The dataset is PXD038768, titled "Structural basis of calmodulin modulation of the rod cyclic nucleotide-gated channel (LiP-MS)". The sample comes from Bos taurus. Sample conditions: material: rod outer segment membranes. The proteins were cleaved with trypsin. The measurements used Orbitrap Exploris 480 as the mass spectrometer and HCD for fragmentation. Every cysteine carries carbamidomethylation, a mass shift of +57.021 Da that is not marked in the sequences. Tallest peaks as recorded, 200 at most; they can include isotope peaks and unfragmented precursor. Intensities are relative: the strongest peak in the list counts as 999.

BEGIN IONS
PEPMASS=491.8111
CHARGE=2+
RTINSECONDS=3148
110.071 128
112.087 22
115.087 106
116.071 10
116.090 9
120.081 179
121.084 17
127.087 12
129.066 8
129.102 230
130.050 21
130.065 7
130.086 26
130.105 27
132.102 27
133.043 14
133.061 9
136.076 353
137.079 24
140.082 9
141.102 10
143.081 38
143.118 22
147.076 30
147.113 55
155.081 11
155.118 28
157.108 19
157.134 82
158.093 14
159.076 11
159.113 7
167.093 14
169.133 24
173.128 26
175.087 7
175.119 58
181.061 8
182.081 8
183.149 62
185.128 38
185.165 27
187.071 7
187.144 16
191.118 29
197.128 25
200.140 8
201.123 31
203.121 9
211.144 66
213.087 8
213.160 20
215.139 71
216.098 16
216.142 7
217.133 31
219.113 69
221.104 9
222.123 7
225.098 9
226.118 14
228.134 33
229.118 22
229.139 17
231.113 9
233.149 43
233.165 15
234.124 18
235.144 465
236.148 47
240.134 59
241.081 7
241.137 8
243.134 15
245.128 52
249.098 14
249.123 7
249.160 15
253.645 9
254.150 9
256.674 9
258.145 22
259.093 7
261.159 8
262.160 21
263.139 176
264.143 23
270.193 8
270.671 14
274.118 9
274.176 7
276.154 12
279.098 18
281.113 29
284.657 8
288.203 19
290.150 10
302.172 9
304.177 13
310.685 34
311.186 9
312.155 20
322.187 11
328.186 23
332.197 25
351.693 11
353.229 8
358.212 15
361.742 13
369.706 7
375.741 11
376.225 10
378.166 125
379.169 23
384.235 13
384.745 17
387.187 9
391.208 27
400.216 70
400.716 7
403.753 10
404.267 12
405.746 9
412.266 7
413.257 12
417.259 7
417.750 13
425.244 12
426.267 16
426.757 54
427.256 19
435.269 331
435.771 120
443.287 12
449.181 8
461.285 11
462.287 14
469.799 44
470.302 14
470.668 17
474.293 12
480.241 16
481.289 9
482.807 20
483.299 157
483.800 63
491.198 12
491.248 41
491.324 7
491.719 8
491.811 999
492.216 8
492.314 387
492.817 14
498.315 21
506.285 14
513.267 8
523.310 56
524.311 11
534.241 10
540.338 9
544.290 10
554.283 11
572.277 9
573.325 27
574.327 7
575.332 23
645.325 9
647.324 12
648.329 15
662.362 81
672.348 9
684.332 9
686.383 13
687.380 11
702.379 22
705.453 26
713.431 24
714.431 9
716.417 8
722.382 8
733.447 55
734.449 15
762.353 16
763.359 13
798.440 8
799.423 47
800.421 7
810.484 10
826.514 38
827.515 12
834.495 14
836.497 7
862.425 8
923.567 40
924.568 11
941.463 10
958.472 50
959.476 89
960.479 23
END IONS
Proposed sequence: no peptide assigned